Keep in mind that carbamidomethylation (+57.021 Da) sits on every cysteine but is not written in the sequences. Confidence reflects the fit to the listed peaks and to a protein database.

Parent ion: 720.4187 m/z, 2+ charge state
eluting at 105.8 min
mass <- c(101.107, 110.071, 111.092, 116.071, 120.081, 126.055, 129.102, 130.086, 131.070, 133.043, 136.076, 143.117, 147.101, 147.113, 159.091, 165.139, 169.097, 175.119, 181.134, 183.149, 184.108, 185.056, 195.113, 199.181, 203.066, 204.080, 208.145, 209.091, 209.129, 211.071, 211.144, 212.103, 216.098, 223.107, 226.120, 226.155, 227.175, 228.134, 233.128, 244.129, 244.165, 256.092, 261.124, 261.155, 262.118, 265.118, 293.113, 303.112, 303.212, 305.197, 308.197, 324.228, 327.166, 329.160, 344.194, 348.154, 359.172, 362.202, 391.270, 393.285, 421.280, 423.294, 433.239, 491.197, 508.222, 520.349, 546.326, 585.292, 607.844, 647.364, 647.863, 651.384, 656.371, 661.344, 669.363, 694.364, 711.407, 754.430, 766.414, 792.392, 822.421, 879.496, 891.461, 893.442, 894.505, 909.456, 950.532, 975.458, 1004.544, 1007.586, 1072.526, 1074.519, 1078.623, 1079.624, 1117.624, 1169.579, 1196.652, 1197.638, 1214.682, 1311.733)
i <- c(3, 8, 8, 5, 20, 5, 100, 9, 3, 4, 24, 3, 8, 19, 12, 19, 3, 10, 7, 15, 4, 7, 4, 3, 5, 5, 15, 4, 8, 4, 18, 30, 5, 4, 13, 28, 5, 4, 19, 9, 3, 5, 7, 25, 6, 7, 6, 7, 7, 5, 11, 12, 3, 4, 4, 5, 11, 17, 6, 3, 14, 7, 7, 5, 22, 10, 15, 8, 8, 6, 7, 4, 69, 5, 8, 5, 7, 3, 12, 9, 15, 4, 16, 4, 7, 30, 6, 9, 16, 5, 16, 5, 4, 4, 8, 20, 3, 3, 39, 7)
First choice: KPPLLVMDLATNK [0.99]
PTMs: none; Molecular formula: C65H114N16O18S; Explained intensity: 50%; Bond coverage: 12 of 12; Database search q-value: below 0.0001; Protein: Uncharacterized protein (CHLRE_09g392282v5, A0A2K3DE97); Residues: 553-565; Species: Chlamydomonas reinhardtii; Precursor neutral mass: 1438.823 Da; Residues the ladder does not order: none
Interpreted peaks: 147.11 y1; 261.16 y2; 362.20 y3; 433.24 y4; 546.33 y5; 661.34 y6; 792.39 y7; 891.46 y8; 1004.54 y9; 1117.62 y10; 1214.68 y11; 607.84 y11++; 1311.73 y12; 656.37 y12++; 226.16 b2; 894.51 b8; 1007.59 b9; 1078.62 b10; 647.36 b12++; 129.10 y1-H2O; 130.09 y1-NH3; 244.13 y2-NH3; 344.19 y3-H2O; 647.86 y12-NH3++; 208.15 b2-H2O; 209.13 b2-NH3; 305.20 b3-H2O; 101.11 a1; 711.41 parent-H2O++; 308.20 internal PPL; 324.23 internal PLL; 421.28 internal PPLL; 423.29 internal PLLV; 520.35 internal PPLLV; 669.36 internal PLLVMD; 1079.62 b10 isotope

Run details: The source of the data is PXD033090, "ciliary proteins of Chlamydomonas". The biological source of the sample is Chlamydomonas reinhardtii. Sample conditions: strain: 21gr (CC-1690, mt+); genotype: wild type; material: cilia. Enzymatic digestion was performed using trypsin. The measurements used Q Exactive HF as the mass spectrometer and HCD for fragmentation.